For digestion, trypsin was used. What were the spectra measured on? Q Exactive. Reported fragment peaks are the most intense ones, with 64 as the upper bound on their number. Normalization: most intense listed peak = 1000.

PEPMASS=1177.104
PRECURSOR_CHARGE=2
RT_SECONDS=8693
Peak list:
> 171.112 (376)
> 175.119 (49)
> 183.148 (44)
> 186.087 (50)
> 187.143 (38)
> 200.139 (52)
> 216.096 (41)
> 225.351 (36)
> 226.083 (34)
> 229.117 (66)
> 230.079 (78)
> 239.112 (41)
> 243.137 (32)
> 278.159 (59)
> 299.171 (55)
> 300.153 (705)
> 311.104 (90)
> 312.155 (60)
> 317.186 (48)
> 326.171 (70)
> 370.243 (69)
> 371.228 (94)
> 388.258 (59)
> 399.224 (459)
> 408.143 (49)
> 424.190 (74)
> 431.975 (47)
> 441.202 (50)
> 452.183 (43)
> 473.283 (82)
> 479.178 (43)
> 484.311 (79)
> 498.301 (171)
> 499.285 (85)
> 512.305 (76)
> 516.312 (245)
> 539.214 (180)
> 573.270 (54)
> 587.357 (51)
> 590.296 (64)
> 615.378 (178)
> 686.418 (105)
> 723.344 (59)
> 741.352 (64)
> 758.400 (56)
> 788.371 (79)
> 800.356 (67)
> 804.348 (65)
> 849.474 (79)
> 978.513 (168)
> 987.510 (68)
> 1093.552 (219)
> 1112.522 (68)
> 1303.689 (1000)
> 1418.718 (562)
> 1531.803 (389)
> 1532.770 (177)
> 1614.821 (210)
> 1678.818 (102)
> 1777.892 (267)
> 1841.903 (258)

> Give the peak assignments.
388.258: y3; 516.312: y4; 615.378: y5; 686.418: y6; 849.474: y7; 978.513: y8; 1093.552: y9; 1303.689: y11; 1418.718: y12; 1531.803: y13; 1678.818: y14; 1841.903: y15; 171.112: b2; 300.153: b3; 399.224: b4; 512.305: b5; 370.243: y3-H2O; 371.228: y3-NH3; 498.301: y4-H2O; 499.285: y4-NH3; 1777.892: y15-CH4SO; 484.311: a5; 229.117: EV internal; 299.171: AVQ internal; 311.104: YM[+15.9949] internal; 326.171: IDP internal; 424.190: IYM[+15.9949] internal; 479.178: DEYA internal; 539.214: YM[+15.9949]ID internal

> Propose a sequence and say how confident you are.
GLEVIYM[+15.9949]IDPIDEYAVQQLK [0.99]